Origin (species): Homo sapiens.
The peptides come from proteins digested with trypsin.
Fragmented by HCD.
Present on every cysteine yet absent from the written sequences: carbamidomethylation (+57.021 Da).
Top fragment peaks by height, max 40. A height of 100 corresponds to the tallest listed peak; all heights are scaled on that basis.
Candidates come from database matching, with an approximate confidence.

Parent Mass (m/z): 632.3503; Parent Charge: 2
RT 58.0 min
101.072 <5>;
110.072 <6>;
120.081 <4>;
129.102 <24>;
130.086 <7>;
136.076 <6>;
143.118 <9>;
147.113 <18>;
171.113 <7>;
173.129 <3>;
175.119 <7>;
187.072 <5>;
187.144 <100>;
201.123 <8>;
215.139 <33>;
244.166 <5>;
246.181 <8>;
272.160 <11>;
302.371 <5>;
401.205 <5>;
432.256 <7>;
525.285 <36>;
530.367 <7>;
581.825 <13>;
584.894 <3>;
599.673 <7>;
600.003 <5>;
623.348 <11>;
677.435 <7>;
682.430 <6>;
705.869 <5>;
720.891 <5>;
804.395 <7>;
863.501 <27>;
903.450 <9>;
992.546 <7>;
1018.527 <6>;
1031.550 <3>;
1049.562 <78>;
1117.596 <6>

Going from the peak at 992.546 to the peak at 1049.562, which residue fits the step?
Gap 57.016: glycine (G), residue mass 57.021.

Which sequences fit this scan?
1. TLGEGEFGKVVK: 99%

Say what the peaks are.
187.144 (a2); 1049.562 (y10); 525.285 (y10^2+); 215.139 (b2); 863.501 (y8); 129.102 (y1-18); 147.113 (y1); 581.825 (y11^2+); 623.348 (precursor-18^2+); 272.160 (b3); 143.118 (internal-LG-28); 246.181 (y2); 171.113 (internal-LG); 530.367 (y5); 130.086 (y1-17); 677.435 (y6); 992.546 (y9); 432.256 (y8^2+); 1018.527 (b10); 1117.596 (b11); 244.166 (a3); 187.072 (internal-GE); 401.205 (b4); 120.081 (Imm-F); 1031.550 (y10-18)

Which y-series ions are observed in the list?
y1, y2, y5, y6, y8, y9, y10 and y11.

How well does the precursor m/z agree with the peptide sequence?
Computed m/z 632.3508, giving -0.8 ppm error.